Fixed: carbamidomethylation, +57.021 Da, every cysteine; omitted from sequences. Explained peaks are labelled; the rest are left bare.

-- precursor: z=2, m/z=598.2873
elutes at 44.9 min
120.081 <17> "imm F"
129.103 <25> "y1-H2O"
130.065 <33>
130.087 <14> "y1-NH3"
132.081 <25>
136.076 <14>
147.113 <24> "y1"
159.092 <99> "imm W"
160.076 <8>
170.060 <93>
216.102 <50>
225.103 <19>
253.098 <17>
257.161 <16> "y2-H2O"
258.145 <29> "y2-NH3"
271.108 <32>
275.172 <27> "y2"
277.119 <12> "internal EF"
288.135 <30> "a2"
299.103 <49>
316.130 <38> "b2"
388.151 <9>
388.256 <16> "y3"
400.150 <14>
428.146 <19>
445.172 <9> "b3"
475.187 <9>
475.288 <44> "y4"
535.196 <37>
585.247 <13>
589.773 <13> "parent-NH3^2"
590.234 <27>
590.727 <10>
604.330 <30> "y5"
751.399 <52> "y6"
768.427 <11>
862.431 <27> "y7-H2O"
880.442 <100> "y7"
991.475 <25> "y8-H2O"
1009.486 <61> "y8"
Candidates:
1. WEEFESLQK | high
Modifications: none | Formula: C55H78N12O18 | Calculated monoisotopic mass: 1194.5557 Da | Precursor error: +3.6 ppm | Protein match: Tyrosine-protein phosphatase non-receptor type 6 (PTPN6, P29350) | Taxon: Homo sapiens | Neutral mass: 1194.560 Da

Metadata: The sample derives from Homo sapiens. Fragmentation by HCD.